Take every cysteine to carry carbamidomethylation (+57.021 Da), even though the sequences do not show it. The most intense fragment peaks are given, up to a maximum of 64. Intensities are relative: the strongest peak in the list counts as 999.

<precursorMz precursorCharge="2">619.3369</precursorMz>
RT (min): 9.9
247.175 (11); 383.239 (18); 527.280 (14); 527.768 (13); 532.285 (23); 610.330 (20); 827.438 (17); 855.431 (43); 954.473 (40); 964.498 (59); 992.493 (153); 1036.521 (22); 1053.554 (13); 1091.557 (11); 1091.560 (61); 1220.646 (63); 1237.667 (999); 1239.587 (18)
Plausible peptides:
1. ALVNDRGEHVK: confident, 99%
PTMs: none; Molecular formula: C52H88N18O17; Calculated monoisotopic mass: 1236.6575 Da; Precursor mass error: +1.4 ppm; Bond coverage: 5 of 10; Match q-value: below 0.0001; Source protein: Translation initiation factor IF-2 (infB, Q57AA0); Position in protein: 676-686; Measured neutral mass: 1236.659 Da; Order taken from the database: A1-L2, N4-E8
Peak annotations:
| m/z | ion |
|---|---|
| 383.239 | y3 |
| 954.473 | y8 |
| 1053.554 | y9 |
| 527.280 | y9 2+ |
| 855.431 | b8 |
| 992.493 | b9 |
| 1091.560 | b10 |
| 1036.521 | y9-NH3 |
| 827.438 | a8 |
| 964.498 | a9 |
| 610.330 | p-H2O 2+ |
| 1237.667 | p |

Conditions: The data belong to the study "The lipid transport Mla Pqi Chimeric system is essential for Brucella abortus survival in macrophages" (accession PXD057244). Source organism: Brucella abortus. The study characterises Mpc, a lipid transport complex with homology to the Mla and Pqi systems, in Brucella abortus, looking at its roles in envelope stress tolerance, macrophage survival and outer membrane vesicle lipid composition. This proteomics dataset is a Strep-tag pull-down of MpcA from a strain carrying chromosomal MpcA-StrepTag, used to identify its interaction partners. Sample conditions: material: cell lysate; extract: Strep-tag affinity pull-down of MpcA (MagStrep XT beads). enzyme=trypsin. Acquired on timsTOF Pro.